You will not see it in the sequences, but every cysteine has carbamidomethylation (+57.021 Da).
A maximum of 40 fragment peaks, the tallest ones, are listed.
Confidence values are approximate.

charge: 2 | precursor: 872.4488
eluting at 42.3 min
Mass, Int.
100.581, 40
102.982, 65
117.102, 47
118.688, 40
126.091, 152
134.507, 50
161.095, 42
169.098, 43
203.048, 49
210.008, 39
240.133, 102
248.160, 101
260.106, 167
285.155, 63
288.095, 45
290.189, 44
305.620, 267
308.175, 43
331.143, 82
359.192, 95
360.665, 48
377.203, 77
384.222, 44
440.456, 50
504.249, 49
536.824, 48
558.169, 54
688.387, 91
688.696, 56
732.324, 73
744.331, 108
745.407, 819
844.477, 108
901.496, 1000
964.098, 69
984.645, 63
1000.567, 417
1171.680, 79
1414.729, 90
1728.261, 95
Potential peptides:
1. VCAENK(+42.01)VGVGPTIETK (99%)
Formula: C74H126N20O26S
Theoretical neutral mass: 1742.8873 Da
Error: -2.4 ppm
Intensity explained: 66%
Bonds covered: 9 of 15
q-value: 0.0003
Taxon: Mus musculus
Neutral mass: 1742.883 Da
Annotated peaks:
imm. K(ac)-NH3	126.09
y2	248.16
b2	260.11
int(NK(+42.01))	285.16
b3	331.14
y3-H2O	359.19
y3	377.20
int(NK(+42.01)V)	384.22
y6	688.39
b6	744.33
y7	745.41
y8	844.48
y9	901.50
y10	1000.57

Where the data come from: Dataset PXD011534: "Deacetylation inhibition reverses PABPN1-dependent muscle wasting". Source organism: Mus musculus. Recorded for this sample: genotype: PABPN1 knockdown (shRNA); extract: acetyl-lysine peptide enrichment. The protease here was trypsin. For these measurements the instrument was Q Exactive.